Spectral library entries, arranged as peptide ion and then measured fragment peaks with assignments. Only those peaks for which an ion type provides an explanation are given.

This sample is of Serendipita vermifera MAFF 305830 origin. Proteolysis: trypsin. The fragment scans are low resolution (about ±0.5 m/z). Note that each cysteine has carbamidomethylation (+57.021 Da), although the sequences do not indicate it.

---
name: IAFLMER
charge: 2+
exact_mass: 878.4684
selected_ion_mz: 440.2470
peaks:
  175.1: 4  # y1
  185.1: 15  # b2
  348.5: 11  # y5++
  435.4: 18  # y3
  548.3: 9  # y4
  576.3: 7  # b5
  695.5: 100  # y5
  696.4: 12  # y5 isotope
Assignment confidence: fairly high, 90%